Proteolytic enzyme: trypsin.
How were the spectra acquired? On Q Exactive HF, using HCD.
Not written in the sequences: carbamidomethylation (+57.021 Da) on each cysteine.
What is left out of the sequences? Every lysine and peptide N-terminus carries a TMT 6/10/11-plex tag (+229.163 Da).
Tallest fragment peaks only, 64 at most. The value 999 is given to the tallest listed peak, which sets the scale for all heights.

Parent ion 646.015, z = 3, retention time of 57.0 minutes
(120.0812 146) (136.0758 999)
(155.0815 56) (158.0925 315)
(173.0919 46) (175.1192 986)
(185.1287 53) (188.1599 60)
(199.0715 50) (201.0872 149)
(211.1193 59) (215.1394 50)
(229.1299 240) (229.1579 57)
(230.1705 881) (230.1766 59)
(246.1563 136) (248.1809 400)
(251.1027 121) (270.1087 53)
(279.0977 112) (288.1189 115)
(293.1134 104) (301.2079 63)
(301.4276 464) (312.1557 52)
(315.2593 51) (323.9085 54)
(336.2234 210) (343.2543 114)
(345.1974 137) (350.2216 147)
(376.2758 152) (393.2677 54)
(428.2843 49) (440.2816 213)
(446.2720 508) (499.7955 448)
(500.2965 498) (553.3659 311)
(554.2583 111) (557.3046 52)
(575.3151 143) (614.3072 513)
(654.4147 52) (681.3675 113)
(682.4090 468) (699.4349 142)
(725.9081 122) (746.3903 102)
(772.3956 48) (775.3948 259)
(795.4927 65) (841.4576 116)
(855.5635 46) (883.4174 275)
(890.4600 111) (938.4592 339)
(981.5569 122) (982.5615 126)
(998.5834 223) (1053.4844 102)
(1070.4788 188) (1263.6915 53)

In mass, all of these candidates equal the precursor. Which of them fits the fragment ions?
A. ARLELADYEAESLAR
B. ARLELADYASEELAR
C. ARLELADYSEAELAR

Chosen: A (ARLELADYEAESLAR). Matches among the b and y ions: 14 for A, 11 for B and 11 for C.

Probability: 99%
Fragment matches:
* 136.0758 = Y immonium
* 158.0925 = y1-NH3
* 173.0919 = int. EA-CO
* 175.1192 = y1
* 185.1287 = int. LA
* 201.0872 = int. EA
* 229.1299 = y2-NH3
* 229.1579 = b2^2
* 230.1705 = whole tag
* 246.1563 = y2
* 251.1027 = int. DY-CO
* 270.1087 = int. AES-H2O
* 279.0977 = int. DY
* 288.1189 = int. AES
* 293.1134 = int. YE
* 301.2079 = b1
* 350.2216 = b4^2
* 440.2816 = b2-NH3
* 446.2720 = y4
* 499.7955 = b7^2
* 500.2965 = b7^2 13C
* 553.3659 = b3-NH3
* 557.3046 = y5-H2O
* 575.3151 = y5
* 681.3675 = b10^2
* 682.4090 = b4-NH3
* 699.4349 = b4
* 775.3948 = y7
* 795.4927 = b5-NH3
* 938.4592 = y8
* 981.5569 = b7-NH3
* 982.5615 = b7-NH3 13C
* 998.5834 = b7
* 1053.4844 = y9